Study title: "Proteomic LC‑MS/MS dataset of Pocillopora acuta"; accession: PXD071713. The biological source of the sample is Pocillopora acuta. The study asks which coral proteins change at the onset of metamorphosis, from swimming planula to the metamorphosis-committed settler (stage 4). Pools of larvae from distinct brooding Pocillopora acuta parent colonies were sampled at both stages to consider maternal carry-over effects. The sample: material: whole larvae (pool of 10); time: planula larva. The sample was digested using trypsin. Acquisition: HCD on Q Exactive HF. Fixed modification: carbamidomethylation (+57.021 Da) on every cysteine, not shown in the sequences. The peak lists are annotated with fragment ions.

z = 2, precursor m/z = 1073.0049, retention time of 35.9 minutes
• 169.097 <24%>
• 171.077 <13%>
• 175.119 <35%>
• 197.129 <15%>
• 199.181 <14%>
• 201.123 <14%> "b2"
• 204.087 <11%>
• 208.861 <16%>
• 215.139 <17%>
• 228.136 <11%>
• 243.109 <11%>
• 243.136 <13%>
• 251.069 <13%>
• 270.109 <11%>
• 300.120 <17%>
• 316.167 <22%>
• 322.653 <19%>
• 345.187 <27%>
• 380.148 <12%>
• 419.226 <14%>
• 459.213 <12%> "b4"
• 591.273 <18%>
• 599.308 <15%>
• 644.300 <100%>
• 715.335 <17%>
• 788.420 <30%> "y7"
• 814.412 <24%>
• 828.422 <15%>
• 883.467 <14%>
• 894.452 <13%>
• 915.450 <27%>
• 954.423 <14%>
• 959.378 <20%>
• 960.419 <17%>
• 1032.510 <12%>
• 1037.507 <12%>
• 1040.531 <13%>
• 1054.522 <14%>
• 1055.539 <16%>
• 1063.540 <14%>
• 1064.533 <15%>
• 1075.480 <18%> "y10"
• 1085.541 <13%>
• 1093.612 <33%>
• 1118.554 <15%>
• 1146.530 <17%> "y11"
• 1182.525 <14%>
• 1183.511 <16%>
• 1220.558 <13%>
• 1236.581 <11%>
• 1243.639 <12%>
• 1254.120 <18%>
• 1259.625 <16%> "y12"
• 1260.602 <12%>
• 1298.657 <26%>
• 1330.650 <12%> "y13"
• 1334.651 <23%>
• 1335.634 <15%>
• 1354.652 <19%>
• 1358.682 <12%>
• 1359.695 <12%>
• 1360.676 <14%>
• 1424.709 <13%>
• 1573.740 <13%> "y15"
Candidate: SLEEIDQALADGDPETSLNK [high]
PTMs: none; Share of listed intensity explained: 12%; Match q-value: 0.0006; Neutral mass: 2143.995 Da